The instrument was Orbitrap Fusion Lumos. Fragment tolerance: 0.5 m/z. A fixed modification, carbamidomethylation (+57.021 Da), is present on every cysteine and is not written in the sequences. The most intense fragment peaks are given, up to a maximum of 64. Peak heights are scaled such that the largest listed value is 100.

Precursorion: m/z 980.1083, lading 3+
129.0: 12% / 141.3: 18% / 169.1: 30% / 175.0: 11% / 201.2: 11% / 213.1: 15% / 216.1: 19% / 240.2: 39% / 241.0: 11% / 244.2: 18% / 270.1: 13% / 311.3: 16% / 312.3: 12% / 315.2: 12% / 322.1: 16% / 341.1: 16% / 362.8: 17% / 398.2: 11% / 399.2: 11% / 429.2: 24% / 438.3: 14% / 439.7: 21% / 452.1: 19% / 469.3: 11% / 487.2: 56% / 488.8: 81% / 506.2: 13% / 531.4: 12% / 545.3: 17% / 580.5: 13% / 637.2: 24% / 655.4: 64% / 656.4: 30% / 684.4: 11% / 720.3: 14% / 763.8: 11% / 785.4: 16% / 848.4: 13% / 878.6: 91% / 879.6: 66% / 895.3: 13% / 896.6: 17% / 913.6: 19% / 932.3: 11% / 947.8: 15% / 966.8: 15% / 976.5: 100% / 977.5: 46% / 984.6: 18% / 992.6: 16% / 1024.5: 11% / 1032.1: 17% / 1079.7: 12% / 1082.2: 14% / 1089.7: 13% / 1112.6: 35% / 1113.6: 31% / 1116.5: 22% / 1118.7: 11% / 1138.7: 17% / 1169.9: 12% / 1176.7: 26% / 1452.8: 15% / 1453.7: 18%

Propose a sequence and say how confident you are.
  LGEEPEEEAQGPDAPAAASLPGS[+79.9663]PAPSQR | almost certain, 98%

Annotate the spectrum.
175.0 → y1
362.8 → y7-H3PO4^2
429.2 → b4
469.3 → y4-H2O
487.2 → y4
488.8 → y9^2
655.4 → y6 or b6
878.6 → y9-H3PO4
913.6 → b8
947.8 → p-H3PO4^3
976.5 → y9
977.5 → y9 iso1
984.6 → b9
1089.7 → y10
1112.6 → b10
1113.6 → b10 iso1
1176.7 → y11
1452.8 → b14

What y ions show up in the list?
y1, y4, y9, y10 and y11.

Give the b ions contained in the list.
b4, b8, b9, b10 and b14.

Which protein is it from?
Formin-2 (FMN2, Q9NZ56), residues 378 to 406.